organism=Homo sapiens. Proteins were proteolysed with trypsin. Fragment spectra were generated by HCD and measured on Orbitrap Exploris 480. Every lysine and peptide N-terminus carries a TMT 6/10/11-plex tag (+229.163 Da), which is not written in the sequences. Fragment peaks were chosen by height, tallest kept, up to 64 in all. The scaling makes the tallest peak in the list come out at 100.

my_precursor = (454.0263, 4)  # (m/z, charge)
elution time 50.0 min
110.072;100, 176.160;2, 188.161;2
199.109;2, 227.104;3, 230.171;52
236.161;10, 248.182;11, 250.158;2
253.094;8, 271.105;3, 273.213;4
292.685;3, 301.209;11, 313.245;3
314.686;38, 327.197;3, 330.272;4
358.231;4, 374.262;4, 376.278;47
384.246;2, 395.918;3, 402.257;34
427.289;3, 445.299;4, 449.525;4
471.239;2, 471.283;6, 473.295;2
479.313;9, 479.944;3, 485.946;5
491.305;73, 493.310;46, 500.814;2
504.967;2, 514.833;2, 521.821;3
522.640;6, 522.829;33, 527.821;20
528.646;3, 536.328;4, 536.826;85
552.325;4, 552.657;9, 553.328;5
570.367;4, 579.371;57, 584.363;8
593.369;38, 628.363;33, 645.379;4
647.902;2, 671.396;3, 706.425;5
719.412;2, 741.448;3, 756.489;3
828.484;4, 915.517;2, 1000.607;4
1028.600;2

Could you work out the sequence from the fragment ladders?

The precursor's neutral mass is 1812.076 Da, given m/z 454.0263 and charge 4+.

From the C-terminus, the y series, with water plus one proton (19.018) as its origin:
y1 376.278: +357.260 = K(+229.16)
y2 491.305: +115.027 = D
y3 628.363: +137.058 = H
y4 741.448: +113.085 = L/I
y5 828.484: +87.036 = S
Last y -> MH+ (whole peptide): 984.60 = a gap (residues unknown)

Here is the b series, read from the N-terminus and starting from a proton (1.007):
b1 301.209: +300.202 = A with the terminal +229.16
b2 402.257: +101.048 = T

The complement of y 828.484 lies 583.35 from b 402.257: a gap (residues unknown)

So far the sequence reads AT{583.35}SLHDK, with masses in place of the unread parts. Leu and Ile weigh the same, so both are written L.

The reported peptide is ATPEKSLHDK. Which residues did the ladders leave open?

Gap 583.35 -> PEK[+229.1629] (583.353)
Whole peptide: calculated 1812.071 Da, measured 1812.076.

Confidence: very high, 99%
Ion assignments: 110.072 is Imm-H; 536.826 is b6^2+; 491.305 is y2; 230.171 is intact tag; 376.278 is y1; 493.310 is b5^2+; 314.686 is y3^2+; 593.369 is b7^2+; 402.257 is b2; 628.363 is y3; 527.821 is b6-H2O^2+; 301.209 is b1; 584.363 is b7-H2O^2+; 253.094 is HD internal; 471.283 is y8^3+; 706.425 is y8^2+; 374.262 is a2; 828.484 is y5; 445.299 is KS internal; 449.525 is precursor-H2O^4+; 273.213 is a1; 741.448 is y4; 479.944 is b9^3+; 227.104 is PE internal; 427.289 is KS-H2O internal; 395.918 is y6^3+; 671.396 is PEKS internal; 473.295 is y2-H2O; 384.246 is b2-H2O; 504.967 is y9^3+; 719.412 is b9^2+; 199.109 is TP internal